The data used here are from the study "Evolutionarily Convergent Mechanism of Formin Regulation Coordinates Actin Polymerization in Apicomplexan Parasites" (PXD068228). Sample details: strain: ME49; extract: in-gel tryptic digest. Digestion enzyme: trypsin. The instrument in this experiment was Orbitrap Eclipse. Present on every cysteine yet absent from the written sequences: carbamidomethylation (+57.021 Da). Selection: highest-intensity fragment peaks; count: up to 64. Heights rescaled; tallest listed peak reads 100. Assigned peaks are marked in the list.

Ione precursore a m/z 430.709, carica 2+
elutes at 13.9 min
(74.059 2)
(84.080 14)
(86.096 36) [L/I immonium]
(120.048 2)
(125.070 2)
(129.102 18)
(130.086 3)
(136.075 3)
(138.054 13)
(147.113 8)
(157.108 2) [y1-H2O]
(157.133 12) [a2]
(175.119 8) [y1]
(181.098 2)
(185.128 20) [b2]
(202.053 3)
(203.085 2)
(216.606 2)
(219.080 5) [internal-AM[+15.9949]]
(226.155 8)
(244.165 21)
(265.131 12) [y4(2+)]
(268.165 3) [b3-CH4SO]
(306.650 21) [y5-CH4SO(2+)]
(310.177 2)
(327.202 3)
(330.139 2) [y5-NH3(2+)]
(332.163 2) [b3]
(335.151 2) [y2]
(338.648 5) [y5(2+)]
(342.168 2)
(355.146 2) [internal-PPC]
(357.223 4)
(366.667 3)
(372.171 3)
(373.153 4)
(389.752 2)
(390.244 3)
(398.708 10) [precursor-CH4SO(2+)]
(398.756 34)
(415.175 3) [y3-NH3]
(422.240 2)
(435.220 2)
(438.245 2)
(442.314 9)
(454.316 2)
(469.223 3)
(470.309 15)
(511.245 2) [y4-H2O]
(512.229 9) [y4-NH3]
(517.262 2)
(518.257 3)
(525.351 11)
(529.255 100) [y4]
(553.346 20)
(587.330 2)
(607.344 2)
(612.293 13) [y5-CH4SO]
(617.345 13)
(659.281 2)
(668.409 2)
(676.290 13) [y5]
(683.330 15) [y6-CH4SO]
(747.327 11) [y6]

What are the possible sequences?
  IAM[+15.9949]PPCR (confidence 99%)

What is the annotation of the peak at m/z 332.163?
Peak at m/z 332.163, assigned b3: the first 3 residues (IAM), charge 1+.

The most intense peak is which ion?
m/z 529.255 is due to y4, that is, the last 4 residues (PPCR), charge 1+.

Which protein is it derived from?
Microtubule-binding protein (TGME49_249990, A0A125YQ73), residues 666 to 672.